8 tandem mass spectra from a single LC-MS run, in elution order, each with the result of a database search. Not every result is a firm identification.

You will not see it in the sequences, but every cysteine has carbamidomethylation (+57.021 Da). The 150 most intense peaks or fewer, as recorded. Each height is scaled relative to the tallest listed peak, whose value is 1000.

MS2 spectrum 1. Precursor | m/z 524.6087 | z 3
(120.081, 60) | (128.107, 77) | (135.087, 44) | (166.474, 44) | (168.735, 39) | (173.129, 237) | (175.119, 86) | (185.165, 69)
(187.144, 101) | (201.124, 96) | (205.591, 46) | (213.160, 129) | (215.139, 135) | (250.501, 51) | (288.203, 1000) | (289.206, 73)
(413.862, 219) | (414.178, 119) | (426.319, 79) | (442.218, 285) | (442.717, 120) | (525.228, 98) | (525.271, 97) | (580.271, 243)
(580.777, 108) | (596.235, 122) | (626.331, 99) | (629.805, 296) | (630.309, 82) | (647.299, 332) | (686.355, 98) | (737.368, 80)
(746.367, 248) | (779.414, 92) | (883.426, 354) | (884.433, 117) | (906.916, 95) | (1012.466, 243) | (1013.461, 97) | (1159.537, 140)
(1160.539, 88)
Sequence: VTLVFEHVDQ[+0.9840]DLR
Confidence: confident
Molecular formula: C70H110N18O23
Fragment annotation:
* 288.203 = y2
* 883.426 = y7
* 647.299 = y5
* 629.805 = y10++
* 442.218 = y7++
* 746.367 = y6
* 580.271 = y9++
* 1012.466 = y8
* 173.129 = a2
* 1159.537 = y9
* 215.139 = int. TL
* 213.160 = int. LV
* 442.717 = y7++ isotope
* 414.178 = int. FEH
* 884.433 = y7 isotope
* 580.777 = y9++ isotope
* 187.144 = int. TL-CO
* 1013.461 = y8 isotope
* 201.124 = b2
* 1160.539 = y9 isotope
* 175.119 = y1
* 630.309 = y10++ isotope
* 289.206 = y2 isotope
* 185.165 = int. LV-CO
* 120.081 = immonium F

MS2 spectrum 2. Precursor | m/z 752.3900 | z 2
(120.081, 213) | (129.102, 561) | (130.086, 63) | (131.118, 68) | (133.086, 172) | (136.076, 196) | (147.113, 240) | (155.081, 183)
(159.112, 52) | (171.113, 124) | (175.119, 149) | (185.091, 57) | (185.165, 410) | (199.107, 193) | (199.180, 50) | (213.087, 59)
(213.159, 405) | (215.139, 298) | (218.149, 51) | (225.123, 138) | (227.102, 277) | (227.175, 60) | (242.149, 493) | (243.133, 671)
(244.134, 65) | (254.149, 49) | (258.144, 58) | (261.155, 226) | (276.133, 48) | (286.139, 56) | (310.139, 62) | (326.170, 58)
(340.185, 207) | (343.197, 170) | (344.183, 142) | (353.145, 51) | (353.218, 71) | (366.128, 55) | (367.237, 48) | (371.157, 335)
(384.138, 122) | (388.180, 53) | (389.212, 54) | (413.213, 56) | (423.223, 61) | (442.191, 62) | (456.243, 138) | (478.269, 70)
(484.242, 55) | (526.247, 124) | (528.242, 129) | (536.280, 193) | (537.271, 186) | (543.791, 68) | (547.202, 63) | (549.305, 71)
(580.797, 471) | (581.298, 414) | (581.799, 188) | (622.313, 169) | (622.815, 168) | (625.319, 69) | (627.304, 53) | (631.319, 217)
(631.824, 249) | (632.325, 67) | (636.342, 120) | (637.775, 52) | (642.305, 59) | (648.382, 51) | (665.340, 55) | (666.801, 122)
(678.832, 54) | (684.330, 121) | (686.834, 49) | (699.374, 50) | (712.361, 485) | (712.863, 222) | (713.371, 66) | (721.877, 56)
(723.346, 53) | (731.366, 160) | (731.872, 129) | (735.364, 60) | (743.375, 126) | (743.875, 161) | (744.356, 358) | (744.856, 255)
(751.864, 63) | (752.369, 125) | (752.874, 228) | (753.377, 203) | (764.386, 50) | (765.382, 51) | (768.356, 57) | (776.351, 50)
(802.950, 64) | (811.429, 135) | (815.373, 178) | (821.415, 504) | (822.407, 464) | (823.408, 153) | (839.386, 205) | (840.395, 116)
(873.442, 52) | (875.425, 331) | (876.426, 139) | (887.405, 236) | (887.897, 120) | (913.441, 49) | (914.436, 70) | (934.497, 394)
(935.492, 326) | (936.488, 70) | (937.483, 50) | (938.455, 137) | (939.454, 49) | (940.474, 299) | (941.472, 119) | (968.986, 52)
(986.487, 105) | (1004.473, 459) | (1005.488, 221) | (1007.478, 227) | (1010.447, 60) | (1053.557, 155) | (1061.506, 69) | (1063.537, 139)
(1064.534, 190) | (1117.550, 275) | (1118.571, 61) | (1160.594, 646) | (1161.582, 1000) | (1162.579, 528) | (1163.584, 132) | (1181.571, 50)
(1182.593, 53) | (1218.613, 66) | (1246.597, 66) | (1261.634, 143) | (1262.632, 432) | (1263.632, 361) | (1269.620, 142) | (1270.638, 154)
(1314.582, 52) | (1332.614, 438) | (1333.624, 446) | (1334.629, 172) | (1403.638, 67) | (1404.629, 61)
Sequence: IQ[+0.9840]TPELGEVFQNK
Confidence: probable
Molecular formula: C67H106N16O23
Fragment annotation:
* 243.133 = b2
* 1160.594 = y10
* 129.102 = y1-H2O
* 821.415 = y7
* 580.797 = y10++
* 581.298 = y10++ isotope
* 934.497 = y8
* 935.492 = y8 isotope
* 215.139 = a2
* 631.824 = y11++ isotope
* 147.113 = y1
* 261.155 = y2
* 631.319 = y11++
* 120.081 = immonium F
* 340.185 = int. PEL
* 536.280 = y4
* 581.799 = y10++ 2nd isotope
* 622.313 = y11-H2O++
* 622.815 = y11-H2O++ isotope
* 743.875 = precursor-NH3++
* 1261.634 = y11
* 344.183 = b3
* 1063.537 = y9
* 225.123 = b2-H2O
* 743.375 = precursor-H2O++
* 526.247 = int. PELGE
* 936.488 = y8 2nd isotope
* 625.319 = int. PELGEV
* 632.325 = y11++ 2nd isotope
* 244.134 = b2 isotope
* 130.086 = y1-NH3
* 423.223 = b4-H2O
* 326.170 = b3-H2O
* 286.139 = int. GEV
* 665.340 = b6-H2O
* 389.212 = y3
* 723.346 = b7-NH3
* 764.386 = y6
* 937.483 = y8 3rd isotope
* 686.834 = y12-H2O++

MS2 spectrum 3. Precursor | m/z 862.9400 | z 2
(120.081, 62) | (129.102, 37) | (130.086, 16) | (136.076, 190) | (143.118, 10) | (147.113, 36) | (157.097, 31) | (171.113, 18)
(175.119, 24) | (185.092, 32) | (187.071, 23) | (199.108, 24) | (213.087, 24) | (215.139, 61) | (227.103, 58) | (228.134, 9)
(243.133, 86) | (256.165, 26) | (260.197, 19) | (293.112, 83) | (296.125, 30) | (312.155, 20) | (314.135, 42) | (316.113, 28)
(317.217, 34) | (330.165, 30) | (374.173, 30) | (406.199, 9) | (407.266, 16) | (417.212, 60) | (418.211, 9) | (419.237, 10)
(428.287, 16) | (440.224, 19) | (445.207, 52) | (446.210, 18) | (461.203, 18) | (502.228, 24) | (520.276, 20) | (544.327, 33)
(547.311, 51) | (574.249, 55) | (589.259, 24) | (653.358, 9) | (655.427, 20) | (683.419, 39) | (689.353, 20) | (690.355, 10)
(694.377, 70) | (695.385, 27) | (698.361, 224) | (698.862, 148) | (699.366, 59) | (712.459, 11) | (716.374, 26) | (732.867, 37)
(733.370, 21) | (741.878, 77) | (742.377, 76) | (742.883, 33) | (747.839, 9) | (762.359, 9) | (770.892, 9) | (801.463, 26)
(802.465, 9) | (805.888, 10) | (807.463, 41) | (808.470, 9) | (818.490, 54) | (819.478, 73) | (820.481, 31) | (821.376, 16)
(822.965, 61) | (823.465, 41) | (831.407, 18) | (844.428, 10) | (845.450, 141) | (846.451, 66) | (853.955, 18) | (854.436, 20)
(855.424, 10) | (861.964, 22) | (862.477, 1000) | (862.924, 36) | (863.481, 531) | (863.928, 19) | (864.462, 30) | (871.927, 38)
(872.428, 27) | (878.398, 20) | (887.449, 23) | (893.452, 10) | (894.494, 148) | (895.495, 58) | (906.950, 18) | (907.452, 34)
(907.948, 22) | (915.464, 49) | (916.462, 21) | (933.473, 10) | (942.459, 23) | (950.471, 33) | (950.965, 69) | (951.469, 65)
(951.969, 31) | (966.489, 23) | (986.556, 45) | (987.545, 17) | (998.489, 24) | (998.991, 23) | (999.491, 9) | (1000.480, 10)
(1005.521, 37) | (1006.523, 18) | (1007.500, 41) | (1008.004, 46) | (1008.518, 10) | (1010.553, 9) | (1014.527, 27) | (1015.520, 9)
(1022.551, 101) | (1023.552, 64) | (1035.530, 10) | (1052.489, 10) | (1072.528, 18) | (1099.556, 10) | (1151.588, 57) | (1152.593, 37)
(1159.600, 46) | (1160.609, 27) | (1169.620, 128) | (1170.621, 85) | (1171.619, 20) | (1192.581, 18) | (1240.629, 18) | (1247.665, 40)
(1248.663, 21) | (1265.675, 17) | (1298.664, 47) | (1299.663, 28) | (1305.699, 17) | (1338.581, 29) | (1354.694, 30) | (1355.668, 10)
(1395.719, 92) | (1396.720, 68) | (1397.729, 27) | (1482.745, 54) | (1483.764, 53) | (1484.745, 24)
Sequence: LQ[+0.9840]SPEFQSLFTEGLK
Confidence: confident
Molecular formula: C79H121N17O26
Fragment annotation:
* 698.361 = y12++
* 698.862 = y12++ isotope
* 894.494 = y8
* 1169.620 = y10
* 1022.551 = y9
* 1395.719 = y12
* 243.133 = b2
* 1170.621 = y10 isotope
* 741.878 = y13++
* 742.377 = y13++ isotope
* 694.377 = y6
* 1396.720 = y12 isotope
* 1023.552 = y9 isotope
* 120.081 = immonium F
* 215.139 = a2
* 699.366 = y12++ 2nd isotope
* 895.495 = y8 isotope
* 1482.745 = y13
* 547.311 = y5
* 1298.664 = y11
* 314.135 = int. Q[+0.9840]SP
* 807.463 = y7
* 129.102 = y1-H2O
* 1005.521 = y9-NH3
* 732.867 = y13-H2O++
* 147.113 = y1
* 317.217 = y3
* 742.883 = y13++ 2nd isotope
* 296.125 = int. Q[+0.9840]SP-H2O
* 374.173 = int. PEF
* 330.165 = b3
* 1299.663 = y11 isotope
* 1397.729 = y12 2nd isotope
* 695.385 = y6 isotope
* 502.228 = int. PEFQ
* 589.259 = int. PEFQS
* 733.370 = y13-H2O++ isotope
* 1171.619 = y10 2nd isotope
* 854.436 = precursor-NH3++
* 312.155 = b3-H2O
* 689.353 = y12-H2O++
* 260.197 = y2
* 461.203 = int. SPEF
* 1006.523 = y9-NH3 isotope
* 130.086 = y1-NH3
* 808.470 = y7 isotope

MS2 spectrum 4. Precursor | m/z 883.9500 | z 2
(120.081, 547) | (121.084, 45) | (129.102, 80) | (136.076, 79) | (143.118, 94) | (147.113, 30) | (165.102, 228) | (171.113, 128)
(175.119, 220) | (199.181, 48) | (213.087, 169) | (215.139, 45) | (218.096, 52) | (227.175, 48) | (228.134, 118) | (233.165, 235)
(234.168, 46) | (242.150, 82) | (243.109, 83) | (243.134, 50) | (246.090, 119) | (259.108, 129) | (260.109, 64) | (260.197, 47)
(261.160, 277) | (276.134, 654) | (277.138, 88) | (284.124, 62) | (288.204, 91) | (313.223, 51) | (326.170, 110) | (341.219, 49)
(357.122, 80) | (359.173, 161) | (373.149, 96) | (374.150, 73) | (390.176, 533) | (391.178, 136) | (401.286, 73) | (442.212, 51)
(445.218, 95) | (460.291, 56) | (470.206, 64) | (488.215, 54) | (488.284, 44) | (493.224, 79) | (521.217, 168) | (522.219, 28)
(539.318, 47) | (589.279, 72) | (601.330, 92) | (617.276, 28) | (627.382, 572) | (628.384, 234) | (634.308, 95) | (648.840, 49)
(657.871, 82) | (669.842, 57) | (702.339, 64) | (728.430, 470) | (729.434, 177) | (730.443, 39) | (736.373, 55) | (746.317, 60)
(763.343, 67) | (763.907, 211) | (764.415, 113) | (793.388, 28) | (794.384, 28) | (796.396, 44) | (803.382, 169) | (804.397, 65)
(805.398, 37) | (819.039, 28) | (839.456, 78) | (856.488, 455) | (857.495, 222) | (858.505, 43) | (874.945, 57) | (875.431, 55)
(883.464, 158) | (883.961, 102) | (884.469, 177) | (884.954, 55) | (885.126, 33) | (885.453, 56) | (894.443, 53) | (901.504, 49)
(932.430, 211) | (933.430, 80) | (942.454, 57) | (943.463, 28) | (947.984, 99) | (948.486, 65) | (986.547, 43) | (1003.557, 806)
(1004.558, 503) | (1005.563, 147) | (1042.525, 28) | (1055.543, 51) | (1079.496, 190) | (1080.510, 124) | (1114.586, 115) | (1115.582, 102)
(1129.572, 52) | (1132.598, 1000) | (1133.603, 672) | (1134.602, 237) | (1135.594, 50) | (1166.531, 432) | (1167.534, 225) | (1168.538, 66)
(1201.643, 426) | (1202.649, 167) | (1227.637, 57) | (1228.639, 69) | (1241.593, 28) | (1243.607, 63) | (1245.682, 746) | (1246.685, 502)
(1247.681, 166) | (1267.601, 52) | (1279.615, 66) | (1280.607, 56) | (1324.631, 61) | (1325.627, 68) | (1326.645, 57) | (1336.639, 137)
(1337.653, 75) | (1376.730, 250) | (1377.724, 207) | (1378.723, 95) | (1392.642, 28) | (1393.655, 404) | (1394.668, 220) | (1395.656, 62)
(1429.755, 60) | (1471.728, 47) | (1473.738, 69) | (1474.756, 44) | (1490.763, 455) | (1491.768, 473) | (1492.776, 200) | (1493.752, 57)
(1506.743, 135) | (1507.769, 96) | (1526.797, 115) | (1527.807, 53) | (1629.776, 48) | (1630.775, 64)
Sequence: FQNMLEFQTPELLR selected as M+1
Confidence: probable
Molecular formula: C80H124N20O23S
Fragment annotation:
* 1132.598 = y9
* 1003.557 = y8
* 1245.682 = y10
* 1133.603 = y9 isotope
* 276.134 = b2
* 627.382 = y5
* 120.081 = immonium F
* 390.176 = b3
* 1004.558 = y8 isotope
* 1246.685 = y10 isotope
* 1491.768 = y12 isotope
* 728.430 = y6
* 856.488 = y7
* 1490.763 = y12
* 1376.730 = y11
* 1134.602 = y9 2nd isotope
* 628.384 = y5 isotope
* 857.495 = y7 isotope
* 175.119 = y1
* 1377.724 = y11 isotope
* 1492.776 = y12 2nd isotope
* 729.434 = y6 isotope
* 521.217 = b4
* 1247.681 = y10 2nd isotope
* 359.173 = int. NML
* 1005.563 = y8 2nd isotope
* 391.178 = b3 isotope
* 259.108 = b2-NH3
* 246.090 = int. NM
* 1114.586 = y9-H2O
* 1115.582 = y9-H2O isotope
* 373.149 = b3-NH3
* 1378.723 = y11 2nd isotope
* 634.308 = b5
* 288.204 = y2
* 277.138 = b2 isotope
* 243.109 = int. QN
* 493.224 = a4
* 839.456 = y7-NH3
* 401.286 = y3
* 374.150 = int. QNM
* 1473.738 = y12-NH3
* 763.343 = b6
* 746.317 = b6-NH3
* 874.945 = precursor-NH3++
* 488.215 = int. NMLE
* 218.096 = int. NM-CO
* 243.134 = int. LE
* 199.181 = int. LL-CO
* 227.175 = int. LL
* 215.139 = int. LE-CO
* 121.084 = immonium F isotope
* 858.505 = y7 2nd isotope
* 730.443 = y6 2nd isotope
* 522.219 = b4 isotope
* 617.276 = b5-NH3

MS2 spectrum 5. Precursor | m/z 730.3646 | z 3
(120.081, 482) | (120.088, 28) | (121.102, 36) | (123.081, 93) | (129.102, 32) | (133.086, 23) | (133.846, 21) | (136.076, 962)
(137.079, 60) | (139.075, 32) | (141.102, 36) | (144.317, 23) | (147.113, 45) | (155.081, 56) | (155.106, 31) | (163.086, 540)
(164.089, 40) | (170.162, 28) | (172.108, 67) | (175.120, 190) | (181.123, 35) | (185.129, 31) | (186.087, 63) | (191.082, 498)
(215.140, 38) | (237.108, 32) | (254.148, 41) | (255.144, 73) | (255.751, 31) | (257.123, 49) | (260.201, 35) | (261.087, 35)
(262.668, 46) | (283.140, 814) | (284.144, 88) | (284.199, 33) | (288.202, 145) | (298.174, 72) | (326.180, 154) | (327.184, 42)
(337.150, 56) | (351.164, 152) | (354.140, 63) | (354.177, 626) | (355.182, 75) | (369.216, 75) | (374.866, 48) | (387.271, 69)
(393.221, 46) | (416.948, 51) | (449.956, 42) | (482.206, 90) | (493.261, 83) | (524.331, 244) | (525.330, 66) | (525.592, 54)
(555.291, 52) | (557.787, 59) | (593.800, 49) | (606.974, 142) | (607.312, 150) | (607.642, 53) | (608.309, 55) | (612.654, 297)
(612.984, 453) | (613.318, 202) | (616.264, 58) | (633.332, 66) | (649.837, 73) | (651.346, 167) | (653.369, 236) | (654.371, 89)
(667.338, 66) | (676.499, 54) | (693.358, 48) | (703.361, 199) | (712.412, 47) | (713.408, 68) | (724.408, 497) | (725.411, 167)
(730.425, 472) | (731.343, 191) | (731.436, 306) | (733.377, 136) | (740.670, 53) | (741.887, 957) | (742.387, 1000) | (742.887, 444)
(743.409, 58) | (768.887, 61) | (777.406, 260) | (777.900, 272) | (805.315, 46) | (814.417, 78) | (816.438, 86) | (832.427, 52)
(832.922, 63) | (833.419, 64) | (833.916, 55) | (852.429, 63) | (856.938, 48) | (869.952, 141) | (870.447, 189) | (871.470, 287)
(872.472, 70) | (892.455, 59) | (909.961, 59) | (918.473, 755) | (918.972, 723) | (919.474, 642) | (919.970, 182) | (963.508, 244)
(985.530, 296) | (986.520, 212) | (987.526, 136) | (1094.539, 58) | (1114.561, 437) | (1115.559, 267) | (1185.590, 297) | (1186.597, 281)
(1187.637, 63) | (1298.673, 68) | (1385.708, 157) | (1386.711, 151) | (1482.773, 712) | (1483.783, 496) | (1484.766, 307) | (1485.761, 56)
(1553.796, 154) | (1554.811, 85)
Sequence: [+43.0058]-FYPGQAPSLAENFAEHVLR
Confidence: confident
Molecular formula: C100H145N27O29
Fragment annotation:
* 742.387 = y13++ isotope
* 136.076 = immonium Y
* 741.887 = y13++
* 283.140 = int. PGQ
* 918.473 = y17++
* 918.972 = y17++ isotope
* 1482.773 = y13
* 919.474 = y17++ 2nd isotope
* 354.177 = int. PGQA
* 163.086 = a1
* 191.082 = b1
* 724.408 = y6
* 1483.783 = y13 isotope
* 120.081 = immonium F
* 612.984 = y17+++ isotope
* 742.887 = y13++ 2nd isotope
* 1114.561 = y9
* 612.654 = y17+++
* 1185.590 = y10
* 985.530 = y8
* 871.470 = y7
* 1186.597 = y10 isotope
* 1115.559 = y9 isotope
* 777.406 = y14++
* 524.331 = y4
* 653.369 = y5
* 613.318 = y17+++ 2nd isotope
* 175.120 = y1
* 870.447 = y16++ isotope
* 919.970 = y17++ 3rd isotope
* 725.411 = y6 isotope
* 1385.708 = y12
* 1553.796 = y14
* 1386.711 = y12 isotope
* 288.202 = y2
* 869.952 = y16++
* 733.377 = y13-NH3++
* 654.371 = y5 isotope
* 284.144 = int. PGQ isotope
* 1554.811 = y14 isotope
* 493.261 = y8++
* 355.182 = int. PGQA isotope
* 649.837 = y11++
* 298.174 = int. PSL
* 872.472 = y7 isotope
* 387.271 = y3
* 1298.673 = y11
* 525.330 = y4 isotope
* 833.419 = y15-NH3++ isotope
* 832.922 = y15-NH3++
* 354.140 = b2
* 186.087 = int. GQ
* 768.887 = y14-NH3++
* 137.079 = immonium Y isotope
* 557.787 = y9++
* 909.961 = y17-NH3++
* 155.081 = int. PG
* 833.916 = y15-NH3++ 2nd isotope
* 832.427 = y15-H2O++
* 257.123 = int. GQA
* 693.358 = y12++
* 262.668 = y4++
* 164.089 = a1 isotope
* 185.129 = int. LA

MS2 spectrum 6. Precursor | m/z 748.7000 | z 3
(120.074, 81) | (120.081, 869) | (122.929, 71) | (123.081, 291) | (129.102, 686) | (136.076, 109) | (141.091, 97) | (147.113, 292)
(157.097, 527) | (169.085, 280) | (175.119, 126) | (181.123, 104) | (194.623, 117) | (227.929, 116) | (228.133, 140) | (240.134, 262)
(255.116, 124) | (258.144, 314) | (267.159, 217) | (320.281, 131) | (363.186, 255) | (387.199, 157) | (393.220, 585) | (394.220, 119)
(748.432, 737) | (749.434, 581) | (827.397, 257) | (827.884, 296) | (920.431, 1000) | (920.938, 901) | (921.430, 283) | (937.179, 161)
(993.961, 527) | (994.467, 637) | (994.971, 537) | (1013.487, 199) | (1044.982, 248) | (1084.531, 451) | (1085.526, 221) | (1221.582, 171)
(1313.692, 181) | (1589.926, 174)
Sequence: [+43.0058]-LTFGESLMTHAMTFTAVSEK
Confidence: probable
Molecular formula: C98H154N24O32S2
Fragment annotation:
* 920.431 = y17++
* 920.938 = y17++ isotope
* 120.081 = immonium F
* 129.102 = a1
* 994.467 = y18++ isotope
* 994.971 = y18++ 2nd isotope
* 157.097 = b1
* 993.961 = y18++
* 1084.531 = y10
* 258.144 = b2
* 147.113 = y1
* 240.134 = b2-H2O
* 827.397 = y15++
* 363.186 = y3
* 1085.526 = y10 isotope
* 1013.487 = y9
* 1221.582 = y11
* 387.199 = b3-H2O

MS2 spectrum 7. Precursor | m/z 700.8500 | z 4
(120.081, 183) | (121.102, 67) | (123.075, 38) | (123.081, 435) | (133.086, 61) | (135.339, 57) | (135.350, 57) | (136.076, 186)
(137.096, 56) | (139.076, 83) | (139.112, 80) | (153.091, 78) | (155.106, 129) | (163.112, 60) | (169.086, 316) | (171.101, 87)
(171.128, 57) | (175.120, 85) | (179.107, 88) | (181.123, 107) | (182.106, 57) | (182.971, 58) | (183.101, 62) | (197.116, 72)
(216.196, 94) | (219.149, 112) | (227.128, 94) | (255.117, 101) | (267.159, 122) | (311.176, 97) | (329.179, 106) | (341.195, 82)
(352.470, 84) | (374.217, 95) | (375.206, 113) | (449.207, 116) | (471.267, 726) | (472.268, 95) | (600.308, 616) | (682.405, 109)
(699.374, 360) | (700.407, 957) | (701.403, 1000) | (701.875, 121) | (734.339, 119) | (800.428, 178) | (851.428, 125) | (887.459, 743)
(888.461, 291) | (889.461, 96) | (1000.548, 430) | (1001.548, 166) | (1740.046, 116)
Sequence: VFQSSANYAEN[+0.9840]FIQSIISTVEPAQR
Confidence: possible
Other possibilities: VFQSSANYAENFIQ[+0.9840]SIISTVEPAQR [unlikely]; VFQSSANYAENFIQSIISTVEPAQR selected as M+1 [unlikely]
Fragment annotation, assuming the first:
* 887.459 = y8
* 471.267 = y4
* 600.308 = y5
* 1000.548 = y9
* 888.461 = y8 isotope
* 136.076 = immonium Y
* 120.081 = immonium F
* 800.428 = y7
* 1001.548 = y9 isotope
* 734.339 = b7
* 375.206 = b3
* 219.149 = a2
* 889.461 = y8 2nd isotope
* 472.268 = y4 isotope
* 374.217 = y3
* 175.120 = y1
* 341.195 = y6-H2O++

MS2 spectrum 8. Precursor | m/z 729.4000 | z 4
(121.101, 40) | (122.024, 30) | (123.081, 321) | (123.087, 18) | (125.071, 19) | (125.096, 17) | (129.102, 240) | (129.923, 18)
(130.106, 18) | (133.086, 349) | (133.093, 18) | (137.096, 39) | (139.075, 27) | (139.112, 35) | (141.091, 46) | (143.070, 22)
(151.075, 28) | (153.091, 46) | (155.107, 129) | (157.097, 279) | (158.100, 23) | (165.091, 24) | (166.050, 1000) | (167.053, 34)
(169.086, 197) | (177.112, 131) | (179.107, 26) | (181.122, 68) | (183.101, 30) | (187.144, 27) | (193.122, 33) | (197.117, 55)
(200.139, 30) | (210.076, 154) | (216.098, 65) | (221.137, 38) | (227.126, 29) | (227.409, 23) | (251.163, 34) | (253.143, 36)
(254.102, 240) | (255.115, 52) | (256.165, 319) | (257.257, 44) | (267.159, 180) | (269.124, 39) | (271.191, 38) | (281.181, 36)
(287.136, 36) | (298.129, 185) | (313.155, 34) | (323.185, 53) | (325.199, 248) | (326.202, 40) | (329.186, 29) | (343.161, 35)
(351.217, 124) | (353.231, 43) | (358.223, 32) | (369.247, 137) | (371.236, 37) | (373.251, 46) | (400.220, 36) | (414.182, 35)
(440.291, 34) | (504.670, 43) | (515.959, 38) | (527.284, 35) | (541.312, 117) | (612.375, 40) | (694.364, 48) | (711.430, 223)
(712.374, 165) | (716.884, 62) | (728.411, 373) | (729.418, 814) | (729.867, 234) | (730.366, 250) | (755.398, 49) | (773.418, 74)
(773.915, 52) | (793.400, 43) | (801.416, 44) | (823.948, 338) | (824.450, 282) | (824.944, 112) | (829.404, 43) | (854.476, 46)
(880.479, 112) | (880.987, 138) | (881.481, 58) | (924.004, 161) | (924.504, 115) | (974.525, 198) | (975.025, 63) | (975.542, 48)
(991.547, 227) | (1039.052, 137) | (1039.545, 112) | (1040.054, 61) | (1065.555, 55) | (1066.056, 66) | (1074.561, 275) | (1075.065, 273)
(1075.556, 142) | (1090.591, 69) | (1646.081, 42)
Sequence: [+42.0106]-IVLATNIAETSITINDIVHVVDSGLHK
Confidence: confident
Molecular formula: C129H216N34O42
Fragment annotation:
* 823.948 = y15++
* 824.450 = y15++ isotope
* 1074.561 = y20++
* 1075.065 = y20++ isotope
* 129.102 = y1-H2O
* 991.547 = y9
* 974.525 = y18++
* 924.004 = y17++
* 880.987 = y16++ isotope
* 1039.052 = y19++
* 541.312 = y5
* 924.504 = y17++ isotope
* 1039.545 = y19++ isotope
* 880.479 = y16++
* 824.944 = y15++ 2nd isotope
* 773.418 = y14++
* 1090.591 = y10
* 1066.056 = y20-H2O++ isotope
* 975.025 = y18++ isotope
* 716.884 = y13++
* 1040.054 = y19++ 2nd isotope
* 881.481 = y16++ 2nd isotope
* 1065.555 = y20-H2O++
* 773.915 = y14++ isotope
* 755.398 = y7
* 854.476 = y8
* 269.124 = int. ATN-H2O
* 515.959 = y14+++
* 400.220 = int. LATN
* 287.136 = int. ATN
* 343.161 = int. IND
* 130.106 = y1-H2O isotope

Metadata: The sample is from Homo sapiens. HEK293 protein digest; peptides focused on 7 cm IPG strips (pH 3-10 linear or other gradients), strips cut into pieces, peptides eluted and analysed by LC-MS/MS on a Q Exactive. Experimental condition: run type: fraction series; strain: HEK293; material: cells; fraction: 09. Protease used: trypsin. Fragment ions were generated by HCD.